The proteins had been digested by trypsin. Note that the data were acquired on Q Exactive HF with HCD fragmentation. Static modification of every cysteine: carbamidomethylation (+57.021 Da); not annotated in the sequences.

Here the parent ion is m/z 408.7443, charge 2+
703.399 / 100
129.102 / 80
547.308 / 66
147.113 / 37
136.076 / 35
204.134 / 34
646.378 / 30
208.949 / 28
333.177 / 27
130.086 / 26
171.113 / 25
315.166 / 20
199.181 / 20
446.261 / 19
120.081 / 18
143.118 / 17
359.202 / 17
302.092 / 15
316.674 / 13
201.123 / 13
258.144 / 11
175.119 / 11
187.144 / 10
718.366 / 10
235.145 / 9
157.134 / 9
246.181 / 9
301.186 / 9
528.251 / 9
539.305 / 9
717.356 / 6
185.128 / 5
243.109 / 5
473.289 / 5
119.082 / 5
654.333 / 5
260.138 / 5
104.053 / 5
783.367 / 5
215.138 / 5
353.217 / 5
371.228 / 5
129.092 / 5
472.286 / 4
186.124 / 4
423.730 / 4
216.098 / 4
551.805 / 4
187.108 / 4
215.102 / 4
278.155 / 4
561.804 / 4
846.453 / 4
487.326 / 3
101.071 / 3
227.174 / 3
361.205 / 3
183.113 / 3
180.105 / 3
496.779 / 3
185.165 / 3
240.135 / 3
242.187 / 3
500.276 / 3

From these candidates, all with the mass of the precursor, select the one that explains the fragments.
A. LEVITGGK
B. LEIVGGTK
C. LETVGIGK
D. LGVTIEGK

D, sequence LGVTIEGK. b and y ions matched: 3 for A, 2 for B, 4 for C and 9 for D.

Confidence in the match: 99%
Ion assignments: 147.11 y(1), 204.13 y(2), 333.18 y(3), 446.26 y(4), 547.31 y(5), 646.38 y(6), 703.40 y(7), 171.11 b(2), 371.23 b(4), 129.10 y(1)-H2O, 130.09 y(1)-NH3, 186.12 y(2)-H2O, 187.11 y(2)-NH3, 315.17 y(3)-H2O, 353.22 b(4)-H2O, 143.12 a(2), 242.19 a(3), 183.11 internal-VT-H2O, 187.14 internal-TI-CO, 201.12 internal-VT, 215.14 internal-TI, 240.14 internal-GVT-H2O, 258.14 internal-GVT